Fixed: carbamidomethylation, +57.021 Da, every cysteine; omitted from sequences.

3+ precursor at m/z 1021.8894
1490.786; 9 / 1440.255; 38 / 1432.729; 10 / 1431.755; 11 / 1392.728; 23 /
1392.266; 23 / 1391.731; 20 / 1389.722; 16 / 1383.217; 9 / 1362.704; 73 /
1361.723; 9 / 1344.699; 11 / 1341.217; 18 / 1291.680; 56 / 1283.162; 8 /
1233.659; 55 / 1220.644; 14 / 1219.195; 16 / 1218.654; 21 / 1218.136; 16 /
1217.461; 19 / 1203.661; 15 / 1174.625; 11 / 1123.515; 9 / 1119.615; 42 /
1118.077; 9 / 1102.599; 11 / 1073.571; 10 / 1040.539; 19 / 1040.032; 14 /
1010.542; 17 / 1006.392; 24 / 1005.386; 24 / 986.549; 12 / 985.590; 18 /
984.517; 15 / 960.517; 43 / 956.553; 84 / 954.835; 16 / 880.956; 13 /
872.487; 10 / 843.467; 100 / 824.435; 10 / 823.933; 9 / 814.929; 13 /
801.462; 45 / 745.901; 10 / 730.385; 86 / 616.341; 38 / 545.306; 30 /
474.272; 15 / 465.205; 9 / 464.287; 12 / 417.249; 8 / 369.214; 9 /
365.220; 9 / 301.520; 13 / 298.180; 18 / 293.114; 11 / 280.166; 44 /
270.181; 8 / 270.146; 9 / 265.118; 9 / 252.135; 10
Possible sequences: {"IAPTVFSLRPGFTWKENYLLNAAALDR": "70%", "IAPTVFSIRPGFTWKENYLLNAAALDR": "25%"}
Fragment annotation under the best match:
mz,ion
252.135,int APT-18
270.146,int APT
365.220,b_4-18
369.214,int APTV
464.287,b_5-18
474.272,y_4
545.306,y_5
616.341,y_6
730.385,y_7
745.901,y_13^2
843.467,y_8
880.956,y_15-17^2
956.553,y_9
960.517,y_25^3
985.590,b_9
1040.032,y_18^2
1040.539,y_18^2 isotope
1102.599,y_10-17
1118.077,y_19^2
1119.615,y_10
1174.625,y_20^2
1218.136,y_21^2
1233.659,y_11
1283.162,y_22-17^2
1291.680,y_22^2
1341.217,y_23^2
1344.699,y_12-18
1362.704,y_12
1383.217,y_24-17^2
1391.731,y_24^2
1431.755,y_25-17^2
1440.255,y_25^2
1490.786,y_13

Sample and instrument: The biological source of the sample is Streptomyces peucetius subsp. caesius. Protease used: trypsin. The mass spectrometer used was Q Exactive HF, with HCD as the fragmentation method.